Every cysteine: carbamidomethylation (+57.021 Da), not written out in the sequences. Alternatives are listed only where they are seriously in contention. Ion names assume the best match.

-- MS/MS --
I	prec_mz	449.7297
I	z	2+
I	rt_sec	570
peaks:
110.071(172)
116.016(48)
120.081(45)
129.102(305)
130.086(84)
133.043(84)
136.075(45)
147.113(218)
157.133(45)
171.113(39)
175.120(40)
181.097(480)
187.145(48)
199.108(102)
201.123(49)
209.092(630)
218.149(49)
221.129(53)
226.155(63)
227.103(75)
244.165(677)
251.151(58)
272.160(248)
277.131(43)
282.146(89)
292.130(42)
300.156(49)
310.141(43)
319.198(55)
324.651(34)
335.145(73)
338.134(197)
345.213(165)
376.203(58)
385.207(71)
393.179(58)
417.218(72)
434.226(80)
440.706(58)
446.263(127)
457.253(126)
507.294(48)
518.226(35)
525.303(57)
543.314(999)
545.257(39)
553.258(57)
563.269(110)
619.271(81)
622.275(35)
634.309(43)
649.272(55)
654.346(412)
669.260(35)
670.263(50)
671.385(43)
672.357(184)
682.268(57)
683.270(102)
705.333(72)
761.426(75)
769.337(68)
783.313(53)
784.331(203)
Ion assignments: y1 (147.11) | y2 (244.17) | y3 (345.21) | y4 (446.26) | y5 (543.31) | y5(2+) (272.16) | y6 (672.36) | y7(2+) (385.21) | b2 (227.10) | y1-18 (129.10) | y1-17 (130.09) | y2-18 (226.16) | y5-18 (525.30) | y6-18 (654.35) | y7-18(2+) (376.20) | b2-18 (209.09) | b3-18 (338.13) | a2 (199.11) | PTT-18 internal (282.15) | PTT internal (300.16)
Rank 1: EPEPTTPK [99%]
Chemical formula: C39H63N9O15; Mass error: +0.5 ppm; Matched intensity: 60%; Backbone bonds with an ion: 7 of 7; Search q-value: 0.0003; From protein: Proteoglycan 4 (Prg4, Q9JM99); Precursor neutral mass: 897.445 Da; Residues the ladder does not order: none

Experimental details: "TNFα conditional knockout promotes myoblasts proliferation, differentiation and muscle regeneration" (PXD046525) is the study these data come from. Sample origin: Mus musculus. Experimental condition: material: primary myoblasts; genotype: floxed control (Tnf flox); time: 2 days differentiation; extract: cytoplasmic protein fraction. The sample was digested using trypsin. Spectra were acquired by HCD fragmentation; the instrument was Orbitrap Exploris 480.